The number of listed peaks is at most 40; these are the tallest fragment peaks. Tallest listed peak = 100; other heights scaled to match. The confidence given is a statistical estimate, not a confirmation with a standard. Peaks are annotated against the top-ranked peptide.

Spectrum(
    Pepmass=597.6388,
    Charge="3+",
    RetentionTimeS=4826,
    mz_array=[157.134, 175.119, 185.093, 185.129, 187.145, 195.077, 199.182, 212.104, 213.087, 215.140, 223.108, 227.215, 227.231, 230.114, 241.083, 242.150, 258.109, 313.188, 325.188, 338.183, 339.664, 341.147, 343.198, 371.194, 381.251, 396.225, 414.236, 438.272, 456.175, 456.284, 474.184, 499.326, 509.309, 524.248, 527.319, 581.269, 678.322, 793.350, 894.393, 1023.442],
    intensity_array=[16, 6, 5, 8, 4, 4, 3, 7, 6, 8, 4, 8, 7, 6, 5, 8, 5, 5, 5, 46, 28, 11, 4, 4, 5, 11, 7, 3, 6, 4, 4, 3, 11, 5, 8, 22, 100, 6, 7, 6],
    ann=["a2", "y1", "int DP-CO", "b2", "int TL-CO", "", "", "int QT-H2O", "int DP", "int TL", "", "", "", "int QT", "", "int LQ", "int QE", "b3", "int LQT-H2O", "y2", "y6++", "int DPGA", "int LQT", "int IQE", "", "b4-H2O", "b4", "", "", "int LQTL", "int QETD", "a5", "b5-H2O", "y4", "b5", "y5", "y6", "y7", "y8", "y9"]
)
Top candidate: ALQTLIQETDPGADYR
Reliability: 0.99
PTMs: none
Formula: C77H123N21O28
Theoretical neutral mass: 1789.8846 Da
Error: +5.5 ppm
Explained intensity: 89%
Bond coverage: 12 of 15
From protein: Golgi apparatus protein 1 (glg1a, A0A8M1PU45)
Location: 453-468
Observed mass: 1789.895 Da

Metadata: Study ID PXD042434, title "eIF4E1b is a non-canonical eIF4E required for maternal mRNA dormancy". The sample comes from Danio rerio. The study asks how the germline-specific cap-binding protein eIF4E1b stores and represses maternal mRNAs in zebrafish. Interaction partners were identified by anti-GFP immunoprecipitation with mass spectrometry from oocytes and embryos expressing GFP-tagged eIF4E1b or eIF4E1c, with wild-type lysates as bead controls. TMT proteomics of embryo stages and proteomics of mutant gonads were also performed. Enzymatic digestion was performed using trypsin. Fragmentation: HCD.